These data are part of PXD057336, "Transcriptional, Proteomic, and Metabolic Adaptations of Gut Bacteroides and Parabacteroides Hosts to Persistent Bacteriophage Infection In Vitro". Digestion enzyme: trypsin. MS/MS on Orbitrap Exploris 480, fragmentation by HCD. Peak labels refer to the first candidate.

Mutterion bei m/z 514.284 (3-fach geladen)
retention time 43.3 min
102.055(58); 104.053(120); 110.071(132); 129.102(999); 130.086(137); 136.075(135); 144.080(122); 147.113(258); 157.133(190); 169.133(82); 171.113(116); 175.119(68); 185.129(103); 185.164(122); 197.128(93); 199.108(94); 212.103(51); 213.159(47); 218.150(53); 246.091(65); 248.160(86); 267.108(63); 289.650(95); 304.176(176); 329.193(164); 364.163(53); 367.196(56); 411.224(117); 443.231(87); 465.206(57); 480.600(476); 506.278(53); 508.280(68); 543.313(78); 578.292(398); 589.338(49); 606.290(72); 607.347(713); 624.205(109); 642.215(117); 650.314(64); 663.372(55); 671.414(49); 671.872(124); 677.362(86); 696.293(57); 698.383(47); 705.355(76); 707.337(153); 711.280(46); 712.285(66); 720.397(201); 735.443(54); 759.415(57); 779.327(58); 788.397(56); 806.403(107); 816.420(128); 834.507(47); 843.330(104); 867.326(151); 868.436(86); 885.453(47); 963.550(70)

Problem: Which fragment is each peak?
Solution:
- y1-H2O, 129.102
- y5, 607.347
- y12+++, 480.600
- b5, 578.292
- y1, 147.113
- y12++, 720.397
- y5++, 304.176
- b6, 707.337
- y1-NH3, 130.086
- Imm-Y, 136.075
- Imm-H, 110.071
- y11++, 671.872
- y3, 411.224
- a2, 171.113
- b7, 806.403
- b5++, 289.650
- b2, 199.108
- int(PV), 197.128
- y2, 248.160
- int(PV-CO), 169.133
- int(PEHIEV), 705.355
- int(PEHIE), 606.290
- y8, 963.550
- parent-H2O+++, 508.280
- int(EH), 267.108
- Imm-E, 102.055
- b4, 465.206
- b7-H2O, 788.397
- y6, 735.443
- int(PEH), 364.163
- y5-H2O, 589.338
- y7, 834.507

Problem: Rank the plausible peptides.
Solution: TPEHIEVKPVYTK
How sure: 99%
Close rivals: none
Likely co-fragmented peptide: EMHEDPQVPNYGK/3 at m/z 515.23, with y3 367.196, b5 642.215, y6 677.362, b7 867.326